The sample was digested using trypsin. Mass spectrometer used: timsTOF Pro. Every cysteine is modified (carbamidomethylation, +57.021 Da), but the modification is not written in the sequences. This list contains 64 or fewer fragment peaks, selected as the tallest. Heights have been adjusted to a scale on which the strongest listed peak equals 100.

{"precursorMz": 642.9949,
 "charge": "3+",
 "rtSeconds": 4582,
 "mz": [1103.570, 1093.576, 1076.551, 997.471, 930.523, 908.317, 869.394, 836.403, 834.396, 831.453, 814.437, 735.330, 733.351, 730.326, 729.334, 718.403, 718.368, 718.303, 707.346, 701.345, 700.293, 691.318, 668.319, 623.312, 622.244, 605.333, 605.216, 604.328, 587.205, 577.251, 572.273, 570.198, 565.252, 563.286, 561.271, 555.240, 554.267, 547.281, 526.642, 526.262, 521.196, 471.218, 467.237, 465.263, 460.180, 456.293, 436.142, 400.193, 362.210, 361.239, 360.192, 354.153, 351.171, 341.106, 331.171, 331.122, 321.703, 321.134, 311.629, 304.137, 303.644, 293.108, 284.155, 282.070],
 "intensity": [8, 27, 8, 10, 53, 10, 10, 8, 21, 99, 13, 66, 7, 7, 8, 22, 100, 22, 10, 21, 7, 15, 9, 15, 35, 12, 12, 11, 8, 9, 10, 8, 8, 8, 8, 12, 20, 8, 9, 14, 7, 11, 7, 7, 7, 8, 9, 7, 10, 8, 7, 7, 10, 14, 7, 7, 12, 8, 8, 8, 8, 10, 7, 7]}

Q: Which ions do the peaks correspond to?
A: y6 (718.37), y7 (831.45), b7 (735.33), y8 (930.52), b6 (622.24), y9 (1093.58), b7-NH3 (718.30), b8 (834.40), y6-NH3 (701.35), y7-NH3 (814.44), b6-NH3 (605.22), internal LNQD (471.22), y5 (604.33), y6-NH3++ (351.17), b9 (997.47), y3 (361.24), y9-NH3 (1076.55), b4 (331.12)

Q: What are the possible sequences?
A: SGGEYQLVYVLNQDTIK
ID confidence: 99%
Other possibilities: none found

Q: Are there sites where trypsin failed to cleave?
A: No, none.

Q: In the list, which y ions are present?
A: y3, y5, y6, y7, y8 and y9.

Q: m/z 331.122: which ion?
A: mz=331.122; ion=b4; description=the first 4 residues (SGGE), charge 1+